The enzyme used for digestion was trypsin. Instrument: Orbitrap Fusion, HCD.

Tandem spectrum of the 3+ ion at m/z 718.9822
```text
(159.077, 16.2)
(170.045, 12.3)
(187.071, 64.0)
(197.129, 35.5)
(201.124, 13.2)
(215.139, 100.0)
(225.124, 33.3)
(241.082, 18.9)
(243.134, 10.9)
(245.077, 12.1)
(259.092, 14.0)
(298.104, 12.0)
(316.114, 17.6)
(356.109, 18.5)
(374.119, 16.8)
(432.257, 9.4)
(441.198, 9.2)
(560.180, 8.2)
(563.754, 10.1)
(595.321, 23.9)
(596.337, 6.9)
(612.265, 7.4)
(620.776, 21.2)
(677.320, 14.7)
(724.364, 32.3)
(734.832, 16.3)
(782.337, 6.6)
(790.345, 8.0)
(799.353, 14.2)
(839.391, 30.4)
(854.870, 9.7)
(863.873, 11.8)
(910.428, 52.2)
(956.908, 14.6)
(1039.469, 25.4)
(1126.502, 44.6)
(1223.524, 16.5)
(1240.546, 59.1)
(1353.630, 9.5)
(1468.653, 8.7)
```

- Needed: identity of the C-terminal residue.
  Lysine, written K.

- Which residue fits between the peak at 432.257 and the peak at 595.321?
  A difference of 163.064 is observed; it matches tyrosine (Y), residue mass 163.063.

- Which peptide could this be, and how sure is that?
  * ELGEEEDINSEADEYREK 0.99

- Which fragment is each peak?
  {"215.139": "a2+", "187.071": "GE internal", "1240.546": "y10+", "910.428": "y7+", "1126.502": "y9+", "225.124": "b2-H2O+", "724.364": "y5+", "839.391": "y6+", "1039.469": "y8+", "595.321": "y4+", "620.776": "y10++", "241.082": "EE-H2O internal", "356.109": "EED-H2O internal", "316.114": "GEE internal", "374.119": "EED internal", "1223.524": "y10-NH3+", "734.832": "y12++", "159.077": "GE-CO internal", "677.320": "y11++", "956.908": "y16++", "799.353": "y13++", "259.092": "EE internal", "245.077": "ED internal", "298.104": "GEE-H2O internal", "863.873": "y14++", "243.134": "b2+", "563.754": "y9++", "854.870": "y14-H2O++", "1353.630": "y11+", "432.257": "y3+", "1468.653": "y12+", "790.345": "y13-H2O++", "612.265": "y10-NH3++"}

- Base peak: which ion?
  What appears at m/z 215.139 is a2+, namely the first 2 residues (EL), charge 1+, minus CO.

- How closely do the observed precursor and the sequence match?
  Calc. m/z 718.9818, error +0.5 ppm.